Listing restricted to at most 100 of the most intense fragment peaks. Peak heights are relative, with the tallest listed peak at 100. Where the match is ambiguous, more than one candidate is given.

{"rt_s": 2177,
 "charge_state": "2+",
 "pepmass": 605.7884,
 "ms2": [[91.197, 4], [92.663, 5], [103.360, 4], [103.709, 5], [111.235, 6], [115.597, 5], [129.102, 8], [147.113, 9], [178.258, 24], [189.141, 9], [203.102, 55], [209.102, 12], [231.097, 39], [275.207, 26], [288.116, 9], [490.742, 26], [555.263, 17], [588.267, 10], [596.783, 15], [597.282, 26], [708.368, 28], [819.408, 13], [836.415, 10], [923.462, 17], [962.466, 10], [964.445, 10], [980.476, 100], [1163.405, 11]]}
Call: TEGSQGNFDKK (firm)
Modified residues: none
Molecular formula: C50H79N15O20
Monoisotopic mass: 1209.5626 Da
Error: -0.3 ppm
Intensity explained: 80%
Cleavages seen: 7 of 10
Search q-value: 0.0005
Neutral mass: 1209.562 Da
Residues whose order the peaks leave open: G6-D9
Peaks accounted for: y1-H2O = 129.102, y1 = 147.113, a2 = 203.102, b2 = 231.097, y2 = 275.207, b3 = 288.116, y9++ = 490.742, y10++ = 555.263, precursor-H2O++ = 596.783, precursor-NH3++ = 597.282, y6 = 708.368, y7-NH3 = 819.408, y7 = 836.415, y8 = 923.462, y9-H2O = 962.466, y9 = 980.476

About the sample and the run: Experimental condition: organism: Saccharomyces cerevisiae. The peptides result from digestion with trypsin. Fragmented by HCD.